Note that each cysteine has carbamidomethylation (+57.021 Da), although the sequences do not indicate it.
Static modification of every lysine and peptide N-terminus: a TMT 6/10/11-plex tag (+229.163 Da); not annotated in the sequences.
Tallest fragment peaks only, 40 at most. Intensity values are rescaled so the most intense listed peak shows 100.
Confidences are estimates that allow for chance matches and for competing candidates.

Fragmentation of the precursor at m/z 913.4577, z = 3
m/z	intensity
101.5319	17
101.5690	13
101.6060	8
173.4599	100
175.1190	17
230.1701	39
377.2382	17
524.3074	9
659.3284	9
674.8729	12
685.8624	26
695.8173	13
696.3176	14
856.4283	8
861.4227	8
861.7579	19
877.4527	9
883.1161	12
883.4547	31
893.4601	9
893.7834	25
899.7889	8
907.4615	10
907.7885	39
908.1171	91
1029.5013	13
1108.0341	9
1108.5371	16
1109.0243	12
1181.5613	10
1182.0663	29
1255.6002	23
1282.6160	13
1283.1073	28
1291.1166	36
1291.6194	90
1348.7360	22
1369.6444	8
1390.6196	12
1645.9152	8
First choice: FFSASCVPGADKGQFPNLCR plus a sodium ion in place of a proton (+21.982 Da), site not determined [0.40]
Observed mass: 2737.351 Da
Peak identities:
175.12 → y1
659.33 → y5
1348.74 → y9
674.87 → y9++
1108.03 → y18++
1181.56 → y19++
377.24 → b1
524.31 → b2
1390.62 → b11
1282.62 → b19++
907.46 → parent-H2O+++
907.79 → parent-NH3+++
230.17 → intact tag
908.12 → parent-NH3+++ isotope
1108.54 → y18++ isotope
1283.11 → b19++ isotope

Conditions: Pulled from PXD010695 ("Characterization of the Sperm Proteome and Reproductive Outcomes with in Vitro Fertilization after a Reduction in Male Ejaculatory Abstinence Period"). Taxonomy: Homo sapiens. Sample conditions: material: sperm from semen; clinical group: normal. Proteolysis was carried out with trypsin. Precursors were fragmented using HCD; instrument: Orbitrap Fusion.